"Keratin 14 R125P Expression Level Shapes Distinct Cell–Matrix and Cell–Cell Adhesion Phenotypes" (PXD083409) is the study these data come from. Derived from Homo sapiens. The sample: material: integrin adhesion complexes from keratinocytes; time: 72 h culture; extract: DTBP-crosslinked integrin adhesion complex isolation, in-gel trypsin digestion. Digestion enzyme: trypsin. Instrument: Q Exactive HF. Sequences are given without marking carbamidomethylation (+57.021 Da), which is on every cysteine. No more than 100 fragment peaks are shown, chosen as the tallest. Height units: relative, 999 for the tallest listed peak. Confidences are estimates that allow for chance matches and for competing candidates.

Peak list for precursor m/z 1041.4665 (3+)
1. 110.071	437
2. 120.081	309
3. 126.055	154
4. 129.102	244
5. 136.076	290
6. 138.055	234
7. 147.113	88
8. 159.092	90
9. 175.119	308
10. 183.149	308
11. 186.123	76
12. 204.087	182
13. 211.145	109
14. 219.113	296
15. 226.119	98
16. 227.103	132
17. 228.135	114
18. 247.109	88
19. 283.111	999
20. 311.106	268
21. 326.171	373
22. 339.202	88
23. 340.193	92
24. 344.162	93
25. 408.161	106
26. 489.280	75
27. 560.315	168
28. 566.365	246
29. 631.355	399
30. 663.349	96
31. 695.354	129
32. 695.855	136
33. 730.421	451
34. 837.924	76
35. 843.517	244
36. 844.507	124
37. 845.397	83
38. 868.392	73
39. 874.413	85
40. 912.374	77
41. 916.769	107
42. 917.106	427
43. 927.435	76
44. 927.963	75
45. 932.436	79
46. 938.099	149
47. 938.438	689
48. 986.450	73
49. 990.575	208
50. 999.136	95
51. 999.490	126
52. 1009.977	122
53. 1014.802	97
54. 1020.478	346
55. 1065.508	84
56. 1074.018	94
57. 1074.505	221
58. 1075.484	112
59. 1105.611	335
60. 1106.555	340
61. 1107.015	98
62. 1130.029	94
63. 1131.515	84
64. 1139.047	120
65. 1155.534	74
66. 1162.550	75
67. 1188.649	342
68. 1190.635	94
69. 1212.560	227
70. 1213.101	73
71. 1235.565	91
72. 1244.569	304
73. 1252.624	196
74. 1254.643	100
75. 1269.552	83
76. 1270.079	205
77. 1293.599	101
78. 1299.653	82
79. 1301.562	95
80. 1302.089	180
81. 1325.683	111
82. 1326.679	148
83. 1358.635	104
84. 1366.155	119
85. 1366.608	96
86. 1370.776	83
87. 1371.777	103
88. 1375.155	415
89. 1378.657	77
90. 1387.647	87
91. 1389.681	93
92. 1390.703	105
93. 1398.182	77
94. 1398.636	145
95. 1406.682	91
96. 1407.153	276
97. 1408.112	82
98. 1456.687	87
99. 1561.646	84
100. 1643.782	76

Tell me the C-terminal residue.
Residue: arginine (R).

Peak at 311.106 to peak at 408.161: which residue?
Delta = 97.055; match: proline (P) (residue mass 97.053).

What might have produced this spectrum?
M(ox)YPIDFEKDDDSNFHM(ox)DFIVAASNLR
Chance of being right: 0.99

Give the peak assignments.
110.07 = immonium H | 120.08 = immonium F | 136.08 = immonium Y | 175.12 = y1 | 247.11 = b2-CH4SO | 283.11 = a2 | 311.11 = b2 | 326.17 = internal PID | 344.16 = b3-CH4SO | 408.16 = b3 | 489.28 = y4 | 560.32 = y5 | 631.36 = y6 | 663.35 = y12-CH4SO^2+ | 695.35 = y12^2+ | 695.86 = y12^2+ iso1 | 730.42 = y7 | 843.52 = y8 | 912.37 = b7 | 938.10 = y24^3+ | 990.58 = y9 | 1105.61 = y10 | 1235.57 = y21-NH3^2+ | 1252.62 = y11 | 1301.56 = y22^2+ | 1389.68 = y12